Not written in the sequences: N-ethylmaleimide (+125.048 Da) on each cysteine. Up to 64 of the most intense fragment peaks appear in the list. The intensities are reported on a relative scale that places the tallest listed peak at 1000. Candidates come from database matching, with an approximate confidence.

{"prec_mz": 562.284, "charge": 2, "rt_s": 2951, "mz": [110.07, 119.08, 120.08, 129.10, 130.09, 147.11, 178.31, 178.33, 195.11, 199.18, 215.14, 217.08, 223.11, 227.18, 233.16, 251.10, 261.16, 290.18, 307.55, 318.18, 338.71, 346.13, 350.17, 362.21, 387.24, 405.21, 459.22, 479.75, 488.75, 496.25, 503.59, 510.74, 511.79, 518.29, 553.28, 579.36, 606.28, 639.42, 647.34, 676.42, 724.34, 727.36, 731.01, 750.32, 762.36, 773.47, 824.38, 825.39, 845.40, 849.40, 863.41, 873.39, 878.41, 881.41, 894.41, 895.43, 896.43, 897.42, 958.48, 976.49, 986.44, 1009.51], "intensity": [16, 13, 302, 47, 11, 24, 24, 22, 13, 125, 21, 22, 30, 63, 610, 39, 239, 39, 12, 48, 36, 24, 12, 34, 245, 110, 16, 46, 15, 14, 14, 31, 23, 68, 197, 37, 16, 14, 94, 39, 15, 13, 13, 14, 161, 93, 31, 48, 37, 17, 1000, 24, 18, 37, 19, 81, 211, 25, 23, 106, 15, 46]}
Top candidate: FLTDEISGNK 0.99
Elemental formula: C49H78N12O18
Calculated monoisotopic mass: 1122.5557 Da
Matched intensity: 67%
Bond coverage: 9 of 9
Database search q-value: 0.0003
Residues whose order the peaks leave open: none
Ion assignments: 120.08 is imm. F, 129.10 is y1-H2O, 130.09 is y1-NH3, 147.11 is y1, 215.14 is LT internal, 217.08 is TD internal, 233.16 is a2, 261.16 is b2, 318.18 is y3, 346.13 is TDE internal, 362.21 is b3, 405.21 is y4, 479.75 is y9-H2O++, 488.75 is y9++, 518.29 is y5, 553.28 is parent-H2O++, 606.28 is b5, 647.34 is y6, 762.36 is y7, 845.40 is b8-H2O, 863.41 is b8, 958.48 is y9-H2O, 976.49 is y9

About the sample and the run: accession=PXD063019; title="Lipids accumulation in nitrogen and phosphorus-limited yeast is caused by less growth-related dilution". Species in the dataset: Yarrowia lipolytica and Rhodotorula toruloides. Experimental condition: strain: IFO0880; material: cells; method: label-free data-dependent acquisition, Orbitrap Fusion Lumos. The protease here was trypsin. The fragmentation method was HCD.